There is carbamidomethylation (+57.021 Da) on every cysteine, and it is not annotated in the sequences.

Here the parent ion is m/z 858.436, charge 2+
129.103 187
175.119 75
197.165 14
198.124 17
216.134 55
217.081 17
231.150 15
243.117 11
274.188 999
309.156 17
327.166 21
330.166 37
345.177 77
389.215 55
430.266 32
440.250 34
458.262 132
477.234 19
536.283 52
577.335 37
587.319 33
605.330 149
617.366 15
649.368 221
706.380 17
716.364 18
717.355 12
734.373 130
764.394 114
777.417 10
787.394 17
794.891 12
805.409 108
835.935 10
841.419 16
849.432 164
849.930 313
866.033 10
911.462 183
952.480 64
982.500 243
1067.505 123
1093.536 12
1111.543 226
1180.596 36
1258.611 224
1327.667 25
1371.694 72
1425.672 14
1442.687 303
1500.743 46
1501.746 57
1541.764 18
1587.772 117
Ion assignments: 175.119 is y1, 198.124 is b2-18, 216.134 is b2, 217.081 is int(SE), 274.188 is y2, 327.166 is b3-18, 330.166 is int(SEL), 345.177 is b3, 389.215 is y3, 430.266 is a4, 440.250 is b4-18, 458.262 is b4, 477.234 is int(SELF), 536.283 is y4, 577.335 is a5, 587.319 is b5-18, 605.330 is b5, 649.368 is y5, 706.380 is a6, 716.364 is b6-18, 734.373 is b6, 764.394 is y6, 777.417 is a7, 787.394 is b7-18, 805.409 is b7, 849.432 is precursor-18(2+), 849.930 is precursor-17(2+), 911.462 is y7, 952.480 is b8, 982.500 is y8, 1067.505 is b9, 1093.536 is y9-18, 1111.543 is y9, 1180.596 is b10, 1258.611 is y10, 1327.667 is b11, 1371.694 is y11, 1442.687 is b12, 1500.743 is y12, 1501.746 is y12 M+1, 1541.764 is b13, 1587.772 is y13
Candidates:
#1 KSELFEAFDLFDVR (0.99)
PTMs: none | Molecular formula: C80H118N18O24 | Calculated mass: 1714.8566 Da | Share of listed intensity explained: 93% | Order not fixed by the main ion series: none

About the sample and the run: The sample: run type: standard. Fragmented by HCD. The sample consists of synthetic peptides.